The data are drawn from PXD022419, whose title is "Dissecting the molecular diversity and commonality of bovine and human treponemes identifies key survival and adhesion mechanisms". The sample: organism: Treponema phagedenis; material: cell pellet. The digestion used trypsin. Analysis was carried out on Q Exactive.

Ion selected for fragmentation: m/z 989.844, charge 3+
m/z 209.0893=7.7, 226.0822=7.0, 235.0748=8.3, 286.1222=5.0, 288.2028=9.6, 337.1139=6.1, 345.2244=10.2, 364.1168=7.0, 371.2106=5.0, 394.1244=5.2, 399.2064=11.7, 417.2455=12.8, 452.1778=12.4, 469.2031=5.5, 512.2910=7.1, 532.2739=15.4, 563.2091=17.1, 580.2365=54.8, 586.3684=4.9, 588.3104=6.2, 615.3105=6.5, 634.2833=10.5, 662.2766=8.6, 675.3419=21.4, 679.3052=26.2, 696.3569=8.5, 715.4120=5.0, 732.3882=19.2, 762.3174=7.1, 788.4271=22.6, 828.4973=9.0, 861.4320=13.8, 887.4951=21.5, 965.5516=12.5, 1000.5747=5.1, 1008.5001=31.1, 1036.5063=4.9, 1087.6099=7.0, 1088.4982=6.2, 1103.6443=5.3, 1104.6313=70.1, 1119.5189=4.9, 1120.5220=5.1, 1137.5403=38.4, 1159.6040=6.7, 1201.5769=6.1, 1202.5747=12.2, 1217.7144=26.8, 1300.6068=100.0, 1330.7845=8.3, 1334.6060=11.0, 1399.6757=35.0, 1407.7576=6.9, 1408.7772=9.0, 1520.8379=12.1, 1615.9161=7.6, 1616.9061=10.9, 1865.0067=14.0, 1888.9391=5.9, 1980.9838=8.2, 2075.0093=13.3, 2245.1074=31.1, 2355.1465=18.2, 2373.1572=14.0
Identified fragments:
1865.0067 y17
965.5516 y8
1520.8379 y13
828.4973 y7
1407.7576 y12
715.4120 y6
586.3684 y5
Candidates, best first:
- QAEAEGQEFISGTVIAEELHLEAIQVR [0.90]
Elemental formula: C129H207N35O45 | Calculated mass: 2966.4985 Da | Matched intensity: 7% | Protein: Redox-sensing transcriptional repressor Rex (rex, A0AAE6ISE7) | Neutral mass: 2966.510 Da
Probably mixed in: SMEPGM(+15.99)IIPVVITVYADK, charge 2, m/z 990.01; its peaks: y6 696.3569, b7 762.3174, y10 1104.6313, y11 1217.7144